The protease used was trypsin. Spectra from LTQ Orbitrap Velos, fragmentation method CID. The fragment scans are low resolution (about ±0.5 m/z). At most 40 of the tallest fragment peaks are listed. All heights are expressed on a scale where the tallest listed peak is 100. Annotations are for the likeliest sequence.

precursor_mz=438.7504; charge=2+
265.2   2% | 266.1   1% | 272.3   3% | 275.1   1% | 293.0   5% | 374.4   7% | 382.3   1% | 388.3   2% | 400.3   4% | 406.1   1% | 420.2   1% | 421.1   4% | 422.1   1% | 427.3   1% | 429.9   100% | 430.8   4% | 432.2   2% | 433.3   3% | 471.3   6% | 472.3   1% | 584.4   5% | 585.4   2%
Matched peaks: y2+ (272.3); y3+ (400.3); y4+ (471.3); y5+ (584.4); y6++ (374.4); b3-H2O+ (388.3); a2+ (265.2); p-H2O++ (429.9); y4+ 13C (472.3); y5+ 13C (585.4)
Sequence: EYLAKPR (secure)
Calculated mass: 875.4865 Da
Intensity explained: 84%
Bond coverage: 5 of 6
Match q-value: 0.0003